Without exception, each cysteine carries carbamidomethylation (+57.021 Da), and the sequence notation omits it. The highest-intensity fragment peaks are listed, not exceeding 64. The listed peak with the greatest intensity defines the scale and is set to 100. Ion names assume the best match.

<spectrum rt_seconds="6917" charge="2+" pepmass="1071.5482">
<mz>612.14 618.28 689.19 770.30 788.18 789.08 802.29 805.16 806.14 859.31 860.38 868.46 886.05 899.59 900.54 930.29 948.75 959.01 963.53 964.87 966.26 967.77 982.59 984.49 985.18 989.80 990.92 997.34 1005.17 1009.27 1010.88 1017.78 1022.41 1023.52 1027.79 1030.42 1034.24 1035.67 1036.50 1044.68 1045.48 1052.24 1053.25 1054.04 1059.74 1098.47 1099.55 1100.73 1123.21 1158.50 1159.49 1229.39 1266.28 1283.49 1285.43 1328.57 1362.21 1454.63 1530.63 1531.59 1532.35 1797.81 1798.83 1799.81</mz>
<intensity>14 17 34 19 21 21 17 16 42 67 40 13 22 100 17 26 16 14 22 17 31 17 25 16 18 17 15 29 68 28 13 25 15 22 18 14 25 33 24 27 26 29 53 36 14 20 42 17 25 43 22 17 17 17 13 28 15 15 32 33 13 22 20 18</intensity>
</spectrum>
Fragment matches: 618.28 y5 | 689.19 y6 +A | 802.29 y7 +L | 859.31 y8 +G | 1158.50 y10 +LW | 1328.57 y12 +GI | 1530.63 y14 +SD | 1797.81 y17 +PAV | 899.59 y17^2+ | 963.53 y19^2+ +GA | 612.14 b7 | 1283.49 b13 | 966.26 b11-H2O | 860.38 y8 iso1 | 1159.49 y10 iso1 | 1531.59 y14 iso1 | 1798.83 y17 iso1
Matches:
* DTGAPAVSDGILWGLASWGLR: 99%
Modifications: none; Molecular formula: C97H148N26O29; Precursor error: -4.1 ppm; Share of listed intensity explained: 35%; Measured neutral mass: 2141.082 Da; Order not fixed by the main ion series: D1-T2, G3-A4, P5-V7, S8-D9, G10-I11, L12-W13, S17-R21

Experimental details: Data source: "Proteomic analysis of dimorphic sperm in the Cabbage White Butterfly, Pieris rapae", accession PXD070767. Biological source: Pieris rapae rapae. Conditions of this sample: health: wild-caught adult male. The digest was prepared with trypsin. Spectra were recorded on Orbitrap Fusion Lumos using CID fragmentation. Fragment tolerance: 0.5 m/z.